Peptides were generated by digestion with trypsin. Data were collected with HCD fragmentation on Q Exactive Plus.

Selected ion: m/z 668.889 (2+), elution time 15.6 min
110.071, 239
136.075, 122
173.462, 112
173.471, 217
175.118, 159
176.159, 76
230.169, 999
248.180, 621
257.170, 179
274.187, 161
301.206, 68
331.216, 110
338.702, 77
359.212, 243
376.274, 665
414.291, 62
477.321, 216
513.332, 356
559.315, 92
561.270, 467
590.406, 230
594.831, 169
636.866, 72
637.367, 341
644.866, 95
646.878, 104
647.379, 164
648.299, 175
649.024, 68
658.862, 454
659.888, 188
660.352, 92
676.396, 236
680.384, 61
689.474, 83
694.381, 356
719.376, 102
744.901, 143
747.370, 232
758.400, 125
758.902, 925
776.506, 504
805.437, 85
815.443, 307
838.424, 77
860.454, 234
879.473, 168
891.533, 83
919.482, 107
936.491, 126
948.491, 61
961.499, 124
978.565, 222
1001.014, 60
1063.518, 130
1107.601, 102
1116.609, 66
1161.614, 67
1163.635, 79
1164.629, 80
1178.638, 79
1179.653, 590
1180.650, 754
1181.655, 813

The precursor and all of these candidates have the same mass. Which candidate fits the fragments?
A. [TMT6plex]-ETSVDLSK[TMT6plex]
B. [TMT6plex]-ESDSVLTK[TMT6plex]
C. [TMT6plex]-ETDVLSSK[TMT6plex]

It is B, [TMT6plex]-ESDSVLTK[TMT6plex].

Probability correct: 99%
Fragment matches: 376.274 y1 +K[TMT6plex], 477.321 y2 +T, 590.406 y3 +L, 689.474 y4 +V, 776.506 y5 +S, 891.533 y6 +D, 978.565 y7 +S, 359.212 b1 +[TMT6plex]-E, 561.270 b3 +SD, 648.299 b4 +S, 747.370 b5 +V, 860.454 b6 +L, 961.499 b7 +T, 331.216 a1, 719.376 a5, 659.888 precursor-H2O²⁺, 230.169 tag ion